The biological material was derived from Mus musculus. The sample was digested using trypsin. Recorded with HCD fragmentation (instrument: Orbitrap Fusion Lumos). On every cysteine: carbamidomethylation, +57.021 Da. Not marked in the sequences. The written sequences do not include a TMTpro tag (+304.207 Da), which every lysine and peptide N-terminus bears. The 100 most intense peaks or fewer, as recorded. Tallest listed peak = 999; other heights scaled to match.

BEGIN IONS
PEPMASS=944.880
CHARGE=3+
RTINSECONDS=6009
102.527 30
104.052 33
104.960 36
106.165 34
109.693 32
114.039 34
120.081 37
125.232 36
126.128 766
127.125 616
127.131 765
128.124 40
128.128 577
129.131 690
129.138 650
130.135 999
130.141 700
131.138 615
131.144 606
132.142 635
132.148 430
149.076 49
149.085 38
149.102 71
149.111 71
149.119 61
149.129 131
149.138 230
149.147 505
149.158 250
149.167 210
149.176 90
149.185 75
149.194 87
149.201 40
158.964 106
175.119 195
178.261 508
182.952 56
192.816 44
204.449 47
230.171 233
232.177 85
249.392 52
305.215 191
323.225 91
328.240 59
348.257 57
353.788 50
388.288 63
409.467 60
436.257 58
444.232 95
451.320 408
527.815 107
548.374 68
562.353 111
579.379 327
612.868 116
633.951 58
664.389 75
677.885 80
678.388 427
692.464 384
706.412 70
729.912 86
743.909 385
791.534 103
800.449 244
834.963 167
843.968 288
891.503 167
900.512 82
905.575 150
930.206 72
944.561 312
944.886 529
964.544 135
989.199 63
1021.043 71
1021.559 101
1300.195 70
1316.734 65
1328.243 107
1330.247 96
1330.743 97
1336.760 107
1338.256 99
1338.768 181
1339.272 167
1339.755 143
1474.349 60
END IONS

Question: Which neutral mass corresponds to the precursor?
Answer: The value is 2831.618 Da, the product of (m/z − 1.00728) and 3.

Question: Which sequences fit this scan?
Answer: MKGELGMMLSLQNVIQK - 90%

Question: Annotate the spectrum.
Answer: 104.052 [imm. M], 126.128 [tag reporter], 127.125 [tag reporter], 127.131 [tag reporter], 128.124 [tag reporter], 128.128 [tag reporter], 129.131 [tag reporter], 129.138 [tag reporter], 130.135 [tag reporter], 130.141 [tag reporter], 131.138 [tag reporter], 131.144 [tag reporter], 132.142 [tag reporter], 132.148 [tag reporter], 305.215 [tag ion], 436.257 [b1], 451.320 [y1], 527.815 [b4²⁺], 562.353 [y2-NH3], 579.379 [y2], 612.868 [b6²⁺], 678.388 [b7²⁺], 692.464 [y3], 743.909 [b8²⁺], 791.534 [y4], 800.449 [b9²⁺], 834.963 [b10-H2O²⁺], 843.968 [b10²⁺], 891.503 [b11-H2O²⁺], 900.512 [b11²⁺], 905.575 [y5], 944.886 [precursor³⁺], 964.544 [b12²⁺], 1021.559 [b13²⁺]

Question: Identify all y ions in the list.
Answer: y1, y2, y3, y4 and y5.

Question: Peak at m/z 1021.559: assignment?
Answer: Peak m/z 1021.559 -> b13²⁺: the first 13 residues (MKGELGMMLSLQN), charge 2+.

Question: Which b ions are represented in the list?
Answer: b1, b4, b6, b7, b8, b9, b10, b11, b12 and b13.